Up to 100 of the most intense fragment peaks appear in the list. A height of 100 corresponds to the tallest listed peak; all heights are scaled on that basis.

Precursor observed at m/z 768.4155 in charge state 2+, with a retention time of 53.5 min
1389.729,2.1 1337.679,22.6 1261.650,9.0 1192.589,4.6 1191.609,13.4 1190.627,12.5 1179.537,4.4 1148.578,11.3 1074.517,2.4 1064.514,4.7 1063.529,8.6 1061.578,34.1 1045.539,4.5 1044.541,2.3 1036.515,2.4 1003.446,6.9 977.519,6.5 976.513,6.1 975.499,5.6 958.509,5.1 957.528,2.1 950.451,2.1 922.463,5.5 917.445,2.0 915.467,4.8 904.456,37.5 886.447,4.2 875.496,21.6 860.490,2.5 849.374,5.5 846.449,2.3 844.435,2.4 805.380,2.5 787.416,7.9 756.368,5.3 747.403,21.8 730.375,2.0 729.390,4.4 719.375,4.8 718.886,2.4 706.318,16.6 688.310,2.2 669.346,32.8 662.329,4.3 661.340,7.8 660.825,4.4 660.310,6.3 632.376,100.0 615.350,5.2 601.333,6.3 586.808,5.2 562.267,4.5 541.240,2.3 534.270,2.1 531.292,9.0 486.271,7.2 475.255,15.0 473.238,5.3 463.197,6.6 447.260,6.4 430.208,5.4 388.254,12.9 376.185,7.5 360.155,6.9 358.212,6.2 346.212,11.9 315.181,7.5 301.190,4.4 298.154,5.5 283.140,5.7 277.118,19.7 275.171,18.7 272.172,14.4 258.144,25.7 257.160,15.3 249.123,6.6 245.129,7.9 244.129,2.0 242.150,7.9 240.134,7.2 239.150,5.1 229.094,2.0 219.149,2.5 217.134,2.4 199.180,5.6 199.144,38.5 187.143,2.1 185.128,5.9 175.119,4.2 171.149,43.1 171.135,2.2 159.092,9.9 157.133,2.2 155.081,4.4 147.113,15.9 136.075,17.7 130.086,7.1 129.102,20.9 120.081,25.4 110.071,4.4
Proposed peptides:
1. VVFEWKDPFIQK	high
Theoretical neutral mass: 1534.8184 Da
Mass error: -1.3 ppm
Share of listed intensity explained: 73%
Taxon: Homo sapiens
Precursor neutral mass: 1534.816 Da
Ions assigned:
ion	m/z
y1	147.113
y2	275.171
y3	388.254
y5	632.376
y6	747.403
y7	875.496
y8	1061.578
y8++	531.292
y9	1190.627
y10	1337.679
y10++	669.346
y11++	718.886
b2	199.144
b3	346.212
b4	475.255
b5	661.340
b7	904.456
b9	1148.578
b10	1261.650
b11	1389.729
y1-H2O	129.102
y1-NH3	130.086
y2-H2O	257.160
y2-NH3	258.144
y5-NH3	615.350
y6-H2O	729.390
y6-NH3	730.375
y8-NH3	1044.541
y9-H2O++	586.808
b7-H2O	886.447
a2	171.149
a4	447.260
internal-PF-CO	217.134
internal-IQ	242.150
internal-KD	244.129
internal-PF	245.129
internal-FE-CO	249.123
internal-FE	277.118
internal-WK	315.181
internal-PFI	358.212
internal-DPF	360.155
internal-VFE	376.185
internal-WKD	430.208
internal-FEW	463.197
internal-DPFI	473.238
internal-PFIQ	486.271
internal-VFEW	562.267
Imm-F	120.081
Imm-W	159.092

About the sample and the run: The material is from Homo sapiens. The fragments were produced by HCD.